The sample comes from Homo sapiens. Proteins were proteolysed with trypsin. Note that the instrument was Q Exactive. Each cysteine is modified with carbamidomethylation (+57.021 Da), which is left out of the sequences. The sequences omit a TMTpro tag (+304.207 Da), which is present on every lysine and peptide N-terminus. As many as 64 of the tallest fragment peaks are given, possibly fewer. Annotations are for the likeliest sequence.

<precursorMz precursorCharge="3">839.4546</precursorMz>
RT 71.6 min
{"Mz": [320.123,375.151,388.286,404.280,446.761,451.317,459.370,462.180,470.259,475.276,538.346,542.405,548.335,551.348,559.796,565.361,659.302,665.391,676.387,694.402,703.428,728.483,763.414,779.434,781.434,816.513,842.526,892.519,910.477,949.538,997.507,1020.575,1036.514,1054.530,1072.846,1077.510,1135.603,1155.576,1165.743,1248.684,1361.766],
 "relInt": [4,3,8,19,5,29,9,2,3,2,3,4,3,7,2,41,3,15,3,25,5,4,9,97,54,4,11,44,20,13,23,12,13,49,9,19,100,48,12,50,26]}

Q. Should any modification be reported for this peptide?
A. Modifications to report: none.

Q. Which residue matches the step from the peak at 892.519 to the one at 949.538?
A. Measured gap 57.019 versus residue mass 57.021: a match to glycine (G).

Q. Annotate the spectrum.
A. 451.317 y1 +K | 565.361 y2 +N | 694.402 y3 +E | 781.434 y4 +S | 910.477 y5 +E | 997.507 y6 +S | 1054.530 y7 +G | 1155.576 y8 +T | 404.280 b1 +V | 551.348 b2 +F | 665.391 b3 +N | 779.434 b4 +N | 892.519 b5 +I | 949.538 b6 +G | 1020.575 b7 +A | 1135.603 b8 +D | 1248.684 b9 +L | 1361.766 b10 +L | 548.335 y2-NH3 | 676.387 y3-H2O | 1036.514 y7-H2O | 375.151 int(TGSE)

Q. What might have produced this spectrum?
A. VFNNIGADLLTGSESENK
Probability correct: 99%

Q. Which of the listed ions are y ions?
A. y1, y2, y3, y4, y5, y6, y7 and y8.

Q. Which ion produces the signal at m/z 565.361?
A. Identity of m/z 565.361: y2 - the last 2 residues (NK), charge 1+.

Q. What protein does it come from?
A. SCY1-like protein 2 (SCYL2, Q6P3W7), residues 648 to 665.

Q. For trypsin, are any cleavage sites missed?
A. Missed cleavages: none.